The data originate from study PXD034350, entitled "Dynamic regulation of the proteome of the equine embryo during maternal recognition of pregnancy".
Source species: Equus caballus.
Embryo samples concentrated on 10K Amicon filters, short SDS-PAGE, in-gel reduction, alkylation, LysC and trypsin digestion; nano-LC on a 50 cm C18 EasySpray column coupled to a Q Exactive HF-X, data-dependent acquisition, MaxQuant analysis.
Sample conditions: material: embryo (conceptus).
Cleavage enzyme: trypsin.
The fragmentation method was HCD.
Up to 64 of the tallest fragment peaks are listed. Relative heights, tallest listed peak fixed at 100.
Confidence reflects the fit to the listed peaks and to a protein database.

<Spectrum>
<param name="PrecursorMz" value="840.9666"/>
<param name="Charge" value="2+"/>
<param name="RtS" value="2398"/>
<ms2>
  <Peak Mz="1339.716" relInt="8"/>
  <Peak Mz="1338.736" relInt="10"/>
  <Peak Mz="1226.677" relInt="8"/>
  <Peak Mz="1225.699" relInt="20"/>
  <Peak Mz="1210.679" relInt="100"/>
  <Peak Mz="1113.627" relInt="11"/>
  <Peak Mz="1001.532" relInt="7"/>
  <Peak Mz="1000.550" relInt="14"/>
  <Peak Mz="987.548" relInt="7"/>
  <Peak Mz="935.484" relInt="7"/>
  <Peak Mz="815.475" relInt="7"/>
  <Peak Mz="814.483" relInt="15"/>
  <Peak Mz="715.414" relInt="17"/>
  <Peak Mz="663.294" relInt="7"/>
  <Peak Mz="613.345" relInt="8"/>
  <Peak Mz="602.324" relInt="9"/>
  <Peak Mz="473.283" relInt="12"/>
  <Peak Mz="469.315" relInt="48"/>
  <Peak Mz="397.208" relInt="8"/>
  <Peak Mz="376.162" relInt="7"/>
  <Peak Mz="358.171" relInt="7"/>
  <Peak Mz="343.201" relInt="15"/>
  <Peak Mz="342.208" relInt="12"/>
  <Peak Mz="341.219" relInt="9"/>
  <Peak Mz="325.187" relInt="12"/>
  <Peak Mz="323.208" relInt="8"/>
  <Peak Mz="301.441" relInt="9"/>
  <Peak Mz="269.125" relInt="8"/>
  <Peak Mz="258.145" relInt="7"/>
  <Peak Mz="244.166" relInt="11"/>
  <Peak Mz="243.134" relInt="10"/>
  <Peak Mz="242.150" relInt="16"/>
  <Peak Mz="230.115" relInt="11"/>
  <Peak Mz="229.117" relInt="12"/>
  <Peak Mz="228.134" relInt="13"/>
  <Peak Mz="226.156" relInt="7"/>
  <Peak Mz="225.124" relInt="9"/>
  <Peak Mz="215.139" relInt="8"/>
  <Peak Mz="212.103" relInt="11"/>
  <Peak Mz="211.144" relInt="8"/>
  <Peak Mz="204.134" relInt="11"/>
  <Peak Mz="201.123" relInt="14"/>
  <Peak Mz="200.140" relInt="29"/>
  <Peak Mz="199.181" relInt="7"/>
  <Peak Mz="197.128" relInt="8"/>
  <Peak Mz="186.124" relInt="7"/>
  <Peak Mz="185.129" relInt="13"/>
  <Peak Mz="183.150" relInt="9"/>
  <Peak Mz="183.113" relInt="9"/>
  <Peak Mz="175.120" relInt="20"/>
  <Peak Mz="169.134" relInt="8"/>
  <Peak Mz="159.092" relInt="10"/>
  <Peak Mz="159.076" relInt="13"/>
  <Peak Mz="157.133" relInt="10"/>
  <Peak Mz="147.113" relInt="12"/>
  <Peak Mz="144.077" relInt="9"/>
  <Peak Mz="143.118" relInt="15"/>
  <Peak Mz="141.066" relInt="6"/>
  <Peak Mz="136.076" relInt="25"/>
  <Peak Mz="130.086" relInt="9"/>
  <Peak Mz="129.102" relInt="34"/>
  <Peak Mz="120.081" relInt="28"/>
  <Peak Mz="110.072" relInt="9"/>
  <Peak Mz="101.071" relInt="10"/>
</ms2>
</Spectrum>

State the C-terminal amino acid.
Arginine, written R.

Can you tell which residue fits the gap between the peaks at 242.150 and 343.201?
Measured gap 101.051 versus residue mass 101.048: a match to threonine (T).

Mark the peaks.
- y1+, 175.120
- y4+, 473.283
- y5+, 602.324
- y6+, 715.414
- y7+, 814.483
- y8+, 1000.550
- y9+, 1113.627
- y10+, 1210.679
- y11+, 1338.736
- b2+, 185.129
- b3+, 242.150
- b4+, 343.201
- b4-H2O+, 325.187
- a2+, 157.133
- AGT-H2O internal, 212.103
- AGT internal, 230.115
- AGTQ internal, 358.171
- PLE[Carbamidomethyl] internal, 397.208
- imm. Q, 101.071

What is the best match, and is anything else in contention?
LAGTQPLE[Carbamidomethyl]VLEAVQR (confidence 90%)

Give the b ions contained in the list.
b2, b3 and b4.

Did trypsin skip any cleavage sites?
No site was missed.

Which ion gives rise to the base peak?
Ion y10+ is the peak at m/z 1210.679: the last 10 residues (PLEVLEAVQR), charge 1+.